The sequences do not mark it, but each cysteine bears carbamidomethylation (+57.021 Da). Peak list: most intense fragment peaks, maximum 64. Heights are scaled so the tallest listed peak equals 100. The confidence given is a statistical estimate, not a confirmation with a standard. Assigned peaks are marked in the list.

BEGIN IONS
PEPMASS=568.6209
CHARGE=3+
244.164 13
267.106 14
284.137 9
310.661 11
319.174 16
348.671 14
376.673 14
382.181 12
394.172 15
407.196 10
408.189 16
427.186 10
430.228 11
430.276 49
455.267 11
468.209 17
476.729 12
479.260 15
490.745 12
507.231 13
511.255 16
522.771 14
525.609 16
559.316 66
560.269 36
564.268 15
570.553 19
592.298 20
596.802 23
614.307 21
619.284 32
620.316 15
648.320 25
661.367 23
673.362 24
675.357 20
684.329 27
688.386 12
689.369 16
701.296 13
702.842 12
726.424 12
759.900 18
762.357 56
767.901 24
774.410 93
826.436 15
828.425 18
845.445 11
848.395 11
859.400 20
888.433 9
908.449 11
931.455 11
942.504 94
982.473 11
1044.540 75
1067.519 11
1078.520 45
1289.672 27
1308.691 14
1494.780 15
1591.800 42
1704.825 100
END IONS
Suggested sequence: no peptide assigned

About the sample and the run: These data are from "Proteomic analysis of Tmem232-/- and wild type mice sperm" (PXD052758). Origin (species): Mus musculus. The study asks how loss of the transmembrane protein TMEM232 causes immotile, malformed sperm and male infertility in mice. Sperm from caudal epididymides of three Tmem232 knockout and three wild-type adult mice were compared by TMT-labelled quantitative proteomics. The sample: material: sperm from caudal epididymis; time: 8 weeks old; multiplexed genotypes: Tmem232 knockout and wild type. The digestion used trypsin. Spectra were acquired on timsTOF Pro. These are deconvoluted peaks, so an ion of higher charge, the precursor included, can appear at its 1+ m/z.